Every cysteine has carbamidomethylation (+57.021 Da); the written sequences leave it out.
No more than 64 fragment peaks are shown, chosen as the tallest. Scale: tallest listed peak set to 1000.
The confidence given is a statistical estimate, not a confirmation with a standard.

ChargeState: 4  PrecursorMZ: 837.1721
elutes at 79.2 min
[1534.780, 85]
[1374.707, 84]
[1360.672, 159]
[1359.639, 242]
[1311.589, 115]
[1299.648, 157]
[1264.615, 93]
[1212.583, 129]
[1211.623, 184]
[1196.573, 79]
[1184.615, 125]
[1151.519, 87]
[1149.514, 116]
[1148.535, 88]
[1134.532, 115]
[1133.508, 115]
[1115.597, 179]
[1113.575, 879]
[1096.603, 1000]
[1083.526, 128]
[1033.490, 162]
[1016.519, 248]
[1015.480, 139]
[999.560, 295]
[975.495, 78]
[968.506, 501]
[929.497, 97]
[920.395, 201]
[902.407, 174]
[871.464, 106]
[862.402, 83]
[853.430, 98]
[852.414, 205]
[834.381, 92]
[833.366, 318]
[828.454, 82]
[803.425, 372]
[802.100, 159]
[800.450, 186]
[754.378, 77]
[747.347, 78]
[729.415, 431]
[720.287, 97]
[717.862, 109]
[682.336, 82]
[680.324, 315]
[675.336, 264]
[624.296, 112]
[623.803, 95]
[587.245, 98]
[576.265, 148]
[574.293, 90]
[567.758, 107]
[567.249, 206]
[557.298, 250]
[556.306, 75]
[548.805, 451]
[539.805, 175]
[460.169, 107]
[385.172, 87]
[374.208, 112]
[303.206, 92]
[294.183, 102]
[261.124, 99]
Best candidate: AFNNKGDGPYSLVAVINSAQDAPSEAPTEVGVK [0.90]
Modifications: none | Theoretical neutral mass: 3344.6525 Da | Intensity explained: 32% | From protein: Contactin-1 (CNTN1, Q12860) | Precursor neutral mass: 3344.659 Da | Order taken from the database: A1-D7, G8-S11, V15-Q20, P27-V30, G31-K33
Identified fragments: y3 at 303.206, y7 at 729.415, y8 at 800.450, y9 at 929.497, y10 at 1016.519, y11 at 1113.575, y11++ at 557.298, y12 at 1184.615, y13 at 1299.648, b7 at 747.347, b11 at 1151.519, b11++ at 576.265, b12 at 1264.615, b13++ at 682.336, b14++ at 717.862, b11-H2O at 1133.508, b11-H2O++ at 567.249, b12-H2O++ at 623.803, b12-NH3++ at 624.296, internal-APSE at 385.172

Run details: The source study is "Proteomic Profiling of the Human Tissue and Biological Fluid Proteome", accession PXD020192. organism=Homo sapiens. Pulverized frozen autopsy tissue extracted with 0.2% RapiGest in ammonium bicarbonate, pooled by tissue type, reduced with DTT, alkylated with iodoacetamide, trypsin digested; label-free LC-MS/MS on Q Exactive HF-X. Protease used: trypsin. Fragmentation by HCD.